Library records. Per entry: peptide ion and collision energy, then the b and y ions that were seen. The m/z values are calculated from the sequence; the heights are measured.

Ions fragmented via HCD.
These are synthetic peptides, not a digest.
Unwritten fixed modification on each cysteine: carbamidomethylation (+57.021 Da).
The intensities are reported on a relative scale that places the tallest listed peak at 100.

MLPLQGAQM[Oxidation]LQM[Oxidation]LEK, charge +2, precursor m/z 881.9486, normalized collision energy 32
147.113 20 y1
245.132 29 b2
276.155 13 y2
342.185 19 b3
389.239 15 y3
455.269 5 b4
536.275 20 y4
583.327 6 b5
640.349 2 b6
654.818 18 y11++
664.333 18 y5
711.360 8 y12++
759.886 100 y13++
777.417 16 y6
816.428 7 y14++
839.444 4 b8
924.453 18 y7
1099.564 3 b10
1123.549 13 y9
1180.570 61 y10
1227.622 18 b11
1308.629 18 y11
1421.713 6 y12
1518.766 13 y13

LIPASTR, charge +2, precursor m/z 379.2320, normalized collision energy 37
175.119 25 y1
227.175 3 b2
266.148 23 y5++
276.167 5 y2
363.199 41 y3
434.236 100 y4
531.289 84 y5

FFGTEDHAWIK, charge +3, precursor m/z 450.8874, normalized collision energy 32
147.113 100 y1
260.197 28 y2
295.144 12 b2
327.690 5 y5++
385.203 7 y6++
446.276 26 y3
449.725 17 y7++
500.248 44 y8++
517.313 27 y4
528.759 94 y9++
602.293 28 y10++
654.372 29 y5
769.399 29 y6
898.442 27 y7
999.489 6 y8
1056.511 13 y9

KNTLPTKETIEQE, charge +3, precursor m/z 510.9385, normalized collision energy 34
148.060 100 y1
243.145 13 b2
276.119 8 y2
344.193 10 b3
456.761 4 b8++
457.277 42 b4
507.285 16 b9++
563.827 6 b10++
628.348 5 b11++
655.377 7 b6
701.857 4 y12++
748.336 2 y6
783.472 4 b7
876.431 9 y7
912.515 4 b8
977.479 7 y8
1013.563 2 b9